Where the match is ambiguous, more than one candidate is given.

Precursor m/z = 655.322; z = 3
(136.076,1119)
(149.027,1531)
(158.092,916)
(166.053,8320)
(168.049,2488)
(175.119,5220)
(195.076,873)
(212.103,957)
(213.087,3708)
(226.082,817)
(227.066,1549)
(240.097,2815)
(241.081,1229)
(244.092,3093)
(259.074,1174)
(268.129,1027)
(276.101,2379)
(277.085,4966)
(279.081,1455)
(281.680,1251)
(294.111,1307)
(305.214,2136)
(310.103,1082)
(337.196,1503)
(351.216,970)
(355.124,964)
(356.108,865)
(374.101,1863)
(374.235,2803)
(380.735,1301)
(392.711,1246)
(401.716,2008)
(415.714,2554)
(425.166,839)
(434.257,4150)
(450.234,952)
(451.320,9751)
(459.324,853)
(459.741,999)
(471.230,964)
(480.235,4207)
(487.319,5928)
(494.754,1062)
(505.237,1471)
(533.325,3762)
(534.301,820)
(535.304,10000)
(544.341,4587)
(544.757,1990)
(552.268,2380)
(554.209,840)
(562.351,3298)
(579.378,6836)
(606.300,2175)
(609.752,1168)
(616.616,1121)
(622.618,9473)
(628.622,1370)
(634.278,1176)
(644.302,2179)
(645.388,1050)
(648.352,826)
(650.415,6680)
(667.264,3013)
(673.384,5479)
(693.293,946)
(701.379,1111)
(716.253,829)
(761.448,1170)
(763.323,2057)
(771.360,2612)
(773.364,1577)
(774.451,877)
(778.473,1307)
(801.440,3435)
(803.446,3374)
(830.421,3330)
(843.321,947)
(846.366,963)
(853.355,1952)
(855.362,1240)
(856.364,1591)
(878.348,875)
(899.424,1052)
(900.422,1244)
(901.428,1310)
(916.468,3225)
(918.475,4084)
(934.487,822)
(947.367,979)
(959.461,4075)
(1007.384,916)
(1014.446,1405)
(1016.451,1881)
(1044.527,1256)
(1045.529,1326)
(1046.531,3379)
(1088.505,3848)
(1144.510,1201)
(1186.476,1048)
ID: (tmtpro)-ETPS(ph)EEEQAQK(tmtpro) (prob. 0.98)
Elemental formula: C67[13C]14H133N16[15N]4O33P
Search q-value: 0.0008
Protein's organism: Homo sapiens
Measured neutral mass: 1962.944 Da
Residues the ladder does not order: P3-E7
Assignments: 281.68 is y2-NH3++, 305.21 is whole tag, 434.26 is b1, 451.32 is y1, 535.30 is b2, 562.35 is y2-NH3, 579.38 is y2, 650.42 is y3, 701.38 is b4-H3PO4, 761.45 is y4-NH3, 778.47 is y4, 830.42 is b5-H3PO4, 959.46 is b6-H3PO4, 1088.51 is b7-H3PO4, 1186.48 is b7

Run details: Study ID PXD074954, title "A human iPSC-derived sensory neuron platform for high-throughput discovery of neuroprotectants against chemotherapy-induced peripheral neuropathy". Source organism: Homo sapiens. The sample: run type: fraction series; extract: Fe-NTA phosphopeptide enrichment; fraction: 17. The sample was digested using trypsin. Measured on Orbitrap Ascend (HCD).